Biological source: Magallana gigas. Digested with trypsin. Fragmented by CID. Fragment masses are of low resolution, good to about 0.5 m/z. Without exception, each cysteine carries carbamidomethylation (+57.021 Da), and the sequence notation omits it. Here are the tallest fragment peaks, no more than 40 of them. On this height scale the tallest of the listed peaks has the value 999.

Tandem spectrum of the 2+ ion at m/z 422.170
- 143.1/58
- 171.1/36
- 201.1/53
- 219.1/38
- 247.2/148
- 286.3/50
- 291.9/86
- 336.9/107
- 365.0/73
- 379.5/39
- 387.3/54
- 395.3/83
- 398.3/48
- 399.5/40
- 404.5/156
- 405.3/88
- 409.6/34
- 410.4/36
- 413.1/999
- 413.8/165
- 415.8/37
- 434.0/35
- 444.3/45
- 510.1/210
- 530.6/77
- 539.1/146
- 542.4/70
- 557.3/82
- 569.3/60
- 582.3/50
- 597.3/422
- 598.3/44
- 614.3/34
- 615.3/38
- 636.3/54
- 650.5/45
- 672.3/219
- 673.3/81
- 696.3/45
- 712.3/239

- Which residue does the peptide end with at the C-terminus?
  Arginine, i.e. R.

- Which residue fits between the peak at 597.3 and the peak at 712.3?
  A gap of 115.0 fits aspartate (D), residue mass 115.0.

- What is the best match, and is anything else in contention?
  MDSDYGR, fairly high, 95%

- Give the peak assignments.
  precursor-H2O++ 413.1; y5 597.3; y6 712.3; y4 510.1; b2 247.2; y3 395.3; y5 13C 598.3; a2 219.1

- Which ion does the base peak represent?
  The signal at m/z 413.1 is annotated precursor-H2O++: the whole peptide after loss of water.